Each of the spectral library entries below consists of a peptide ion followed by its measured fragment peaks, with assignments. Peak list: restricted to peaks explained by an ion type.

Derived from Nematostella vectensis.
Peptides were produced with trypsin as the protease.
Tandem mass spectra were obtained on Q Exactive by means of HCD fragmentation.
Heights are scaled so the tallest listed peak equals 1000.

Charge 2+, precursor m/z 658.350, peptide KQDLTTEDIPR
[101.072, 168] (immonium Q), [101.108, 157] (a1), [158.093, 25] (y1-NH3), [175.120, 198] (y1), [215.140, 23] (int(LT))
[239.151, 322] (b2-H2O), [240.135, 366] (b2-NH3), [244.093, 102] (int(QD)), [255.146, 185] (y2-NH3), [257.161, 192] (b2)
[272.172, 610] (y2), [354.178, 66] (b3-H2O), [355.161, 84] (b3-NH3), [357.177, 74] (y6-NH3++), [372.189, 213] (b3)
[385.257, 778] (y3), [457.279, 53] (a4), [468.249, 45] (b4-NH3), [485.273, 111] (b4), [500.284, 197] (y4)
[585.295, 124] (y10-H2O++), [586.318, 72] (b5), [629.329, 157] (y5), [649.838, 361] (precursor-NH3++), [730.376, 388] (y6)
[816.415, 24] (b7), [831.424, 681] (y7), [931.440, 242] (b8), [944.505, 509] (y8), [1041.516, 41] (y9-H2O)
[1044.522, 88] (b9), [1059.534, 1000] (y9), [1170.572, 197] (y10-NH3), [1187.596, 659] (y10)
P(correct): 99%

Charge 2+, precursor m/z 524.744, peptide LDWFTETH
[74.061, 203] (immonium T), [84.045, 68] (immonium E-H2O), [86.097, 1000] (immonium L/I), [110.072, 60] (immonium H), [120.082, 159] (immonium F)
[156.077, 211] (y1), [159.092, 516] (immonium W), [201.124, 159] (a2), [229.119, 118] (b2), [239.114, 33] (y2-H2O)
[257.125, 157] (y2), [302.115, 35] (int(DW)), [368.157, 35] (y3-H2O), [487.214, 133] (y4), [634.281, 139] (y5)
[820.361, 82] (y6), [935.385, 47] (y7)
P(correct): 99%